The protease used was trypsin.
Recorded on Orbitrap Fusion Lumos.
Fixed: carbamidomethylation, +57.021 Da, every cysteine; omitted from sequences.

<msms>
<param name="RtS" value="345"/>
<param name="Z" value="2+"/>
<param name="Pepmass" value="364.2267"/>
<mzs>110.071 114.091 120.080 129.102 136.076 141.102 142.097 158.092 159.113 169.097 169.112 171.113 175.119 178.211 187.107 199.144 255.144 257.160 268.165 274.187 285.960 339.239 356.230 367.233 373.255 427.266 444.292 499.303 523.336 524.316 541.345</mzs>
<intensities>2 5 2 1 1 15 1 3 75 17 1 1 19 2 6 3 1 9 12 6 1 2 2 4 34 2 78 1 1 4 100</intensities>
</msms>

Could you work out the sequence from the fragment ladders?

The precursor has m/z 364.2267 and charge 2+, which gives a neutral mass of 726.439 Da.

y ladder, read from the C-terminal end, beginning with water plus a proton (19.018):
y1 175.119: +156.101 = R
y2 274.187: +99.068 = V
y3 373.255: +99.068 = V
y4 444.292: +71.037 = A
y5 541.345: +97.053 = P
The whole peptide (MH+) lies 186.10 above the last y ion, matching a gap that could be S + V

From these steps alone: [186.10]PAVVR.

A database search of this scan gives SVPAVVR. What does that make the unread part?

186.10: SV, 186.100 by calculation
Calculated mass 726.439 Da; observed 726.439 Da.

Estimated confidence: 99%
Fragment assignments: y1-NH3 = 158.09; a2 = 159.11; b2-H2O = 169.10; int. AV = 171.11; y1 = 175.12; b2 = 187.11; int. VV = 199.14; y2-NH3 = 257.16; int. VPA = 268.17; y2 = 274.19; y3-NH3 = 356.23; int. VPAV = 367.23; y3 = 373.26; y4-NH3 = 427.27; y4 = 444.29; y5-NH3 = 524.32; y5 = 541.35